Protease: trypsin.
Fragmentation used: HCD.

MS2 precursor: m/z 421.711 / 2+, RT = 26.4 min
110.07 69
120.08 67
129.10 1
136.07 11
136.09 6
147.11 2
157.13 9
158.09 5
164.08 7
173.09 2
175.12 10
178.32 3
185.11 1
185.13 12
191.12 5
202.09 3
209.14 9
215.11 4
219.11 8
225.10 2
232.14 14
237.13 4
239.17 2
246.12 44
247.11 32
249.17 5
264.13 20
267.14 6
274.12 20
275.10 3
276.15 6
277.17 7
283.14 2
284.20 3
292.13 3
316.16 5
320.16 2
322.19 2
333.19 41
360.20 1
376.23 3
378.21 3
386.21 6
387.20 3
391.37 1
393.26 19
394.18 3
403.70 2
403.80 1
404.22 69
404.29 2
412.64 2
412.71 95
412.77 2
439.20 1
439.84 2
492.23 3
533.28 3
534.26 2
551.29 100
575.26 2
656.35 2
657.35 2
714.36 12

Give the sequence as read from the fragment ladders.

Neutral precursor mass: 841.407 Da, from m/z 421.711 at charge 2+.

Start at 19.018 (water plus a proton) and follow the y series from the C-terminus:
y1 175.12: +156.10 = R
y2 232.14: +57.02 = G
y3 333.19: +101.05 = T
y4 404.22: +71.03 = A
y5 551.29: +147.07 = F
y6 714.36: +163.07 = Y
What is left from the last y ion to MH+: 128.05 = Q

We read the b series from the N-terminus, starting from a proton (1.007):
b2 292.13: +291.12 = a gap consistent with Q + Y
b3 439.20: +147.07 = F

Peptide: QYFATGR | calculated mass: 841.408 Da.

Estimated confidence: very strong
Peak annotations:
y5: 551.29
prec-H2O 2+: 412.71
y4: 404.22
imm(F): 120.08
y3: 333.19
a2: 264.13
b2-H2O: 274.12
y2: 232.14
y6: 714.36
imm(Y): 136.07
y1: 175.12
FA internal: 219.11
y5-H2O 2+: 267.14
y4-H2O: 386.21
y5 2+: 276.15
y3-NH3: 316.16
FA-CO internal: 191.12
y1-NH3: 158.09
y2-NH3: 215.11
b2-NH3: 275.10
y5-H2O: 533.28
b2: 292.13
y4-NH3: 387.20
b4-H2O: 492.23
AT internal: 173.09
y5-NH3: 534.26
FAT internal: 320.16
b3: 439.20